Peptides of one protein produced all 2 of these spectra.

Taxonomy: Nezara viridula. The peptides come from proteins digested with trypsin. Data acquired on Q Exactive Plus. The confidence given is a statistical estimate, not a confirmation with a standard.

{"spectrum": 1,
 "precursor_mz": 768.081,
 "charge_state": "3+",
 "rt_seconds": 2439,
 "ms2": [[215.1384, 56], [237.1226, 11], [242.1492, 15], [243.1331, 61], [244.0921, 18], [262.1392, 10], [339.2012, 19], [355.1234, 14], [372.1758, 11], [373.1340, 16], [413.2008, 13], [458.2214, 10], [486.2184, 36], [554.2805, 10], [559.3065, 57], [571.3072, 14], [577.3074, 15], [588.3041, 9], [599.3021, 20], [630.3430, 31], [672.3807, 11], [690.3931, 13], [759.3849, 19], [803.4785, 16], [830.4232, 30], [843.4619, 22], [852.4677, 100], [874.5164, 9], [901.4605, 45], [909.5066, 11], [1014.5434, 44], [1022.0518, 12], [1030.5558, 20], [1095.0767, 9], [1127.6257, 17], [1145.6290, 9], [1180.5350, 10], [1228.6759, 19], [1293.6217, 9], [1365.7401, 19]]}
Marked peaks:
  215.1384 a2
  242.1492 LQ internal
  243.1331 b2
  244.0921 EN internal
  262.1392 y2
  339.2012 PLQ internal
  355.1234 EEN-H2O internal
  372.1758 b3
  373.1340 EEN internal
  413.2008 PSLD internal
  458.2214 a4
  486.2184 b4
  559.3065 y5
  571.3072 a5
  577.3074 PLQHT internal
  588.3041 b10(2+)
  599.3021 b5
  630.3430 y6
  690.3931 PLQHTI internal
  759.3849 y7
  830.4232 y8
  843.4619 y16-H2O(2+)
  852.4677 y16(2+)
  901.4605 y9
  1014.5434 y10
  1030.5558 y19(2+)
  1095.0767 y20(2+)
  1127.6257 y11
  1228.6759 y12
  1365.7401 y13
Peptide candidates:
#1 IEENIPLQHTIIAAEAPSLDK 0.99

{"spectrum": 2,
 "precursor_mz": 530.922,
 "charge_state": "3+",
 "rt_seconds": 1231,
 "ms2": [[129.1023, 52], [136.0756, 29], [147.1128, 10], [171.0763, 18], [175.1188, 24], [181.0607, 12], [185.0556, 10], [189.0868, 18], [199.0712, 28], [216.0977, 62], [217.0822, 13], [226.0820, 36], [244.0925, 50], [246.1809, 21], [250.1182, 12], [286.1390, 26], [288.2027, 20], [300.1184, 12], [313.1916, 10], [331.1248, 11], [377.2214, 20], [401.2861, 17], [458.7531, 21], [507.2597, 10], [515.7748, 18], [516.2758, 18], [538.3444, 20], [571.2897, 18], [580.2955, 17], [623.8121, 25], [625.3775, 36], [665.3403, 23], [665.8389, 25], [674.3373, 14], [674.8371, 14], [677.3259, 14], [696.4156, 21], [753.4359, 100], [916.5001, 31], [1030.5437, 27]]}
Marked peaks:
  136.0756 immonium Y
  171.0763 TS-H2O internal
  175.1188 y1
  189.0868 TS internal
  199.0712 SE-H2O internal
  216.0977 a2
  217.0822 SE internal
  226.0820 b2-H2O
  244.0925 b2
  288.2027 y2
  313.1916 y5(2+)
  331.1248 SEN internal
  377.2214 y7(2+)
  401.2861 y3
  458.7531 y8(2+)
  507.2597 y9-NH3(2+)
  515.7748 y9(2+)
  516.2758 y9(2+) isotope
  538.3444 y4
  571.2897 y10-H2O(2+)
  580.2955 y10(2+)
  623.8121 y11(2+)
  625.3775 y5
  674.3373 y12(2+)
  674.8371 y12(2+) isotope
  696.4156 y6
  753.4359 y7
  916.5001 y8
  1030.5437 y9
Peptide candidates:
#1 NETSENYGASHILR 0.99

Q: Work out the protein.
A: Cytochrome b-c1 complex subunit 2, mitochondrial (NEZAVI_LOCUS8330, A0A9P0HBH9).

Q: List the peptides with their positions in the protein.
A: NETSENYGASHILR (68-81), IEENIPLQHTIIAAEAPSLDK (254-274).

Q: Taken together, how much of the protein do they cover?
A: 35 of 440 residues, which is 8%.